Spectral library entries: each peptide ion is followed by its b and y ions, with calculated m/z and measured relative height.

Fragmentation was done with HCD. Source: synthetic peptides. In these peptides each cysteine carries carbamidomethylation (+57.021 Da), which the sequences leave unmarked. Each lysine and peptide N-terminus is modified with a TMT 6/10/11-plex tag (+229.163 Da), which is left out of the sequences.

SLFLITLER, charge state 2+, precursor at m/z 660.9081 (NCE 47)
• 175.12;1000 y1
• 304.16;80 y2
• 317.20;450 b1
• 417.25;70 y3
• 430.29;480 b2
• 518.29;100 y4
• 577.35;900 b3
• 631.38;60 y5
• 690.44;680 b4
• 744.46;60 y6
• 803.52;140 b5
• 891.53;60 y7
• 904.57;40 b6
• 1004.61;30 y8
• 1146.70;30 b8

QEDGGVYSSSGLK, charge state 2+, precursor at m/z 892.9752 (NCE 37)
• 358.23;480 b1
• 376.28;780 y1
• 487.27;340 b2
• 489.36;150 y2
• 546.38;270 y3
• 602.30;1000 b3
• 633.41;210 y4
• 659.32;100 b4
• 716.34;400 b5
• 720.45;250 y5
• 807.48;360 y6
• 815.41;430 b6
• 970.54;370 y7
• 978.47;260 b7
• 1065.51;150 b8
• 1069.61;80 y8
• 1126.63;90 y9
• 1152.54;80 b9
• 1183.65;530 y10
• 1239.57;50 b10
• 1296.59;160 b11
• 1298.68;160 y11
• 1409.67;130 b12
• 1427.72;170 y12

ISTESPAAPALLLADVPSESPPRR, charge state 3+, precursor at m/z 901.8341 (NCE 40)
• 175.12;250 y1
• 263.17;50 y4++
• 306.68;130 y5++
• 343.25;160 b1
• 414.72;20 y7++
• 428.27;30 y3
• 430.29;90 b2
• 463.25;330 y8++
• 512.78;330 y9++
• 525.33;100 y4
• 531.33;90 b3
• 605.81;10 y11++
• 612.36;140 y5
• 660.38;370 b4
• 662.35;20 y12++
• 718.90;20 y13++
• 741.40;10 y6
• 747.41;670 b5
• 775.44;10 y14++
• 828.43;40 y7
• 844.46;30 b6
• 859.48;50 y16++
• 895.00;20 y17++
• 915.50;540 b7
• 925.48;250 y8
• 979.05;20 y19++
• 986.54;1000 b8
• 1022.56;30 y20++
• 1024.55;210 y9
• 1083.59;20 b9
• 1137.61;10 y22++
• 1139.58;60 y10
• 1154.63;220 b10
• 1181.12;40 y23++
• 1210.62;100 y11
• 1265.19;10 b23++
• 1267.71;90 b11
• 1323.70;70 y12
• 1380.79;20 b12
• 1436.79;30 y13
• 1679.94;20 b15
• 1717.96;20 y16

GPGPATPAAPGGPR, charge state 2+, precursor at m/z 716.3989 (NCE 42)
• 175.12;230 y1
• 272.17;170 y2
• 287.19;1000 b1
• 329.19;130 y3
• 384.24;110 b2
• 441.27;520 b3
• 483.27;520 y5
• 554.30;200 y6
• 609.36;410 b5
• 625.34;70 y7
• 710.40;600 b6
• 722.39;920 y8
• 823.44;220 y9
• 878.49;390 b8
• 894.48;100 y10
• 949.53;310 b9
• 991.53;260 y11
• 1048.55;240 y12
• 1145.61;400 y13

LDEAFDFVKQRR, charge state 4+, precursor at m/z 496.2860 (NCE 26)
• 175.12;70 y1
• 343.25;10 b1
• 354.90;1000 y6+++
• 393.24;40 y7+++
• 408.77;20 y4++
• 442.26;50 y8+++
• 458.28;130 b2
• 459.28;20 y3
• 465.94;230 y9+++
• 508.95;170 y10+++
• 531.84;70 y6++
• 547.30;20 y11+++
• 587.32;190 b3
• 589.35;130 y7++
• 603.34;150 b11+++
• 658.36;180 b4
• 662.89;70 y8++
• 805.43;20 b5
• 820.44;10 y11++
• 920.46;330 b6

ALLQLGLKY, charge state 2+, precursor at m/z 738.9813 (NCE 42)
• 301.21;920 b1
• 414.29;1000 b2
• 527.38;720 b3
• 539.34;390 y2
• 648.44;70 b8++
• 652.42;150 y3
• 655.43;810 b4
• 709.44;520 y4
• 768.52;250 b5
• 822.53;330 y5
• 825.54;370 b6
• 938.62;140 b7
• 950.59;160 y6
• 1063.67;150 y7
• 1176.76;70 y8

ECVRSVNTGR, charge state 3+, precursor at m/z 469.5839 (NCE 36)
• 175.12;1000 y1
• 232.14;90 y2
• 333.19;180 y3
• 359.21;260 b1
• 387.71;330 b4++
• 431.23;70 b5++
• 447.23;670 y4
• 480.76;240 b6++
• 519.24;650 b2
• 524.77;370 y9++
• 537.78;460 b7++
• 546.30;270 y5
• 588.31;200 b8++
• 616.82;430 b9++
• 618.31;340 b3
• 633.33;690 y6